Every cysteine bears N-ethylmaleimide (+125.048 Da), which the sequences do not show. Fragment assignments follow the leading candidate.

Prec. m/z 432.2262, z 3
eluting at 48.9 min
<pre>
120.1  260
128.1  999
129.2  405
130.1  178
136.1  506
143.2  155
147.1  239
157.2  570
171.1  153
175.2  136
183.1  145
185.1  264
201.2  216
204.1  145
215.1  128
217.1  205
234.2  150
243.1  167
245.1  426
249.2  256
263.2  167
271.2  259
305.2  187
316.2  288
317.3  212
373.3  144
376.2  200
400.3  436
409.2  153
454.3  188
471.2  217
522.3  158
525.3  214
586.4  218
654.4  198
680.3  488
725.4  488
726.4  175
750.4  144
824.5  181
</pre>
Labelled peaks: 147.1: y1 +K; 204.1: y2 +G; 317.3: y3 +L; 454.3: y4 +H; 525.3: y5 +A; 263.2: y5++; 654.4: y6 +E; 725.4: y7 +A; 824.5: y8 +V; 271.2: b2 +(ac)-LD; 136.1: b2++; 400.3: b3 +E; 471.2: b4 +A; 128.1: a1; 243.1: a2; 726.4: y7 isotope
Suggested sequence: (ac)-LDEAVAEAHLGK [0.85]
PTMs: acetylation on the N-terminus
Elemental formula: C56H91N15O20
Error: +0.2 ppm
Explained intensity: 46%
Observed mass: 1293.657 Da
Order not shown by the fragments: L1-D2

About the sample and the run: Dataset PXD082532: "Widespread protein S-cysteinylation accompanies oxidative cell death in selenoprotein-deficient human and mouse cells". Species listed for the study: Homo sapiens and Mus musculus. Experimental condition: extract: in-gel tryptic digest. Proteins were digested with trypsin. Acquisition: HCD on Orbitrap Fusion Lumos. Fragments were measured at unit resolution, so match them within 0.5 m/z.